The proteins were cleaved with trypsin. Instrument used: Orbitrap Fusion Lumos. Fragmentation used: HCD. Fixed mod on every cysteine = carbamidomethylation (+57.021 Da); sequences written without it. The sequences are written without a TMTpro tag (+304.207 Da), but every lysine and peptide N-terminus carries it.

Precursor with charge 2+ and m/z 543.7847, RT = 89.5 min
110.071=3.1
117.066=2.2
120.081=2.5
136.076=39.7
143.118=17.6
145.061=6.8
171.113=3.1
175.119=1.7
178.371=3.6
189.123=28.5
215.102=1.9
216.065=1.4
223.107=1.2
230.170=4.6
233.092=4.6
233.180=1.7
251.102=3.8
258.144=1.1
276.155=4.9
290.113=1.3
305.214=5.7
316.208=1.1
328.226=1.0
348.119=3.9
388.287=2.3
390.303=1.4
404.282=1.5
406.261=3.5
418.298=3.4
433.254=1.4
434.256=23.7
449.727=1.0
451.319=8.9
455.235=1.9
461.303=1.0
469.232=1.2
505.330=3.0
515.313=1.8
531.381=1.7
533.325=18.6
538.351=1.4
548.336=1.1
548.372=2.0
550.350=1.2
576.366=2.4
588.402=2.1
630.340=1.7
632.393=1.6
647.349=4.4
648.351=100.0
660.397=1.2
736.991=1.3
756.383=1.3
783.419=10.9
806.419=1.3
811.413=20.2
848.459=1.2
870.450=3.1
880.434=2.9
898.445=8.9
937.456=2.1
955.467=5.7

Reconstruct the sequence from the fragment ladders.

Neutral mass 1085.555 Da (precursor m/z 543.7847, 2+).

Start at 1.007 (a proton) and follow the b series from the N-terminus:
b1 434.256: +433.249 = E with the terminal +304.21
b2 533.325: +99.069 = V
b3 648.351: +115.026 = D
b4 811.413: +163.062 = Y
b5 898.445: +87.032 = S
b6 955.467: +57.022 = G
The whole peptide (MH+ - H2O) lies 113.08 above the last b ion, matching L/I

The matched sequence, EVDYSGL, has a theoretical mass of 1085.557 Da. Caveat: nothing in these steps tells L from I.

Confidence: 99%
Interpreted peaks: int. SG-CO (117.07) | Imm-Y (136.08) | int. SG (145.06) | y2-H2O (171.11) | y2 (189.12) | int. VD (215.10) | int. YS-CO (223.11) | int. YS-H2O (233.09) | int. YS (251.10) | y3-H2O (258.14) | y3 (276.16) | cleaved tag (305.21) | a1 (406.26) | b1 (434.26) | a2 (505.33) | b2-H2O (515.31) | b2 (533.33) | b3-H2O (630.34) | b3 (648.35) | a4 (783.42) | b4 (811.41) | a5 (870.45) | b5-H2O (880.43) | b5 (898.45) | b6-H2O (937.46) | b6 (955.47)